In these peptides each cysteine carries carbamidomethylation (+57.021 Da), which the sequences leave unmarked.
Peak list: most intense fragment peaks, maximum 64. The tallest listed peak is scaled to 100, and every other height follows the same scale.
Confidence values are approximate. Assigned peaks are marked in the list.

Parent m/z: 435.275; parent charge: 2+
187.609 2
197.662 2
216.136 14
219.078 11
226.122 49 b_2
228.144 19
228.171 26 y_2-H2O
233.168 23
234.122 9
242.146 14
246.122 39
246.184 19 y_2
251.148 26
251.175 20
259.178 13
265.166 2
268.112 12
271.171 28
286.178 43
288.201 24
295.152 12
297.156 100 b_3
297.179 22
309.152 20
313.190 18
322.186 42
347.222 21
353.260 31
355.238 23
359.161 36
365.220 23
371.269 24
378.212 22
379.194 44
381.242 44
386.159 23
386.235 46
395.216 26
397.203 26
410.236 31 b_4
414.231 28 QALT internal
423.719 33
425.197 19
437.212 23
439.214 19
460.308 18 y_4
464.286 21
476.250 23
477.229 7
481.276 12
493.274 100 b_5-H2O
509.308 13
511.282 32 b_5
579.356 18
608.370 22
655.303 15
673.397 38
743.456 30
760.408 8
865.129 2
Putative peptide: PQALTLVK [90%]
PTMs: none; Formula: C40H72N10O11; Theoretical neutral mass: 868.5382 Da; Bonds covered: 5 of 7; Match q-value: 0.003; Peptide ends: one end was not made by the enzyme; Order taken from the database: P1-Q2, V7-K8

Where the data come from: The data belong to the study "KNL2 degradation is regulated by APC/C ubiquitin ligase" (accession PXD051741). Species of origin: Arabidopsis thaliana. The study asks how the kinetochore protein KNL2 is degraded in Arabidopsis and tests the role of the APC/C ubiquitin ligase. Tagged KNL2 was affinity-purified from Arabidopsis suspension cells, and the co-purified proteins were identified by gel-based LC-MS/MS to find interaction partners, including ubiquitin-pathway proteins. The proteins had been digested by trypsin. The measurements were made on maXis.